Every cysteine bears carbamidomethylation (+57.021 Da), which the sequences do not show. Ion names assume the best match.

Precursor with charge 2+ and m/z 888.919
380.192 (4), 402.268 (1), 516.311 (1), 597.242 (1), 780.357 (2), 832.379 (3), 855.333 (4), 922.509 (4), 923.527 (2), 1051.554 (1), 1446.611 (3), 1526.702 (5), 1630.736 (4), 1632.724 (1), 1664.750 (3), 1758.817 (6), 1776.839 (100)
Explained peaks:
y4: 402.268
y5 +N: 516.311
y9: 922.509
y10 +E: 1051.554
y14: 1526.702
y15++ +H: 832.379
b3 +IHE: 380.192
b5 +GC: 597.242
b7 +EE: 855.333
b13: 1446.611
b14++ +L: 780.357
b15 +A: 1630.736
p: 1776.839
Likeliest peptide: IHEGCEEPATHNALAK (almost certain, 99%)
PTMs: only the fixed ones; Elemental formula: C74H117N23O26S; Cleavages seen: 11 of 15; Measured neutral mass: 1775.823 Da

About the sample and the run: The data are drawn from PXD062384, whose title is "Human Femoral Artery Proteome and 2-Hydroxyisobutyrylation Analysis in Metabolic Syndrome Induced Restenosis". Origin (species): Homo sapiens. Protease for the digest: trypsin. The instrument in this experiment was timsTOF Pro. Where isotope peaks gave a fragment's charge, it was converted to its singly charged m/z.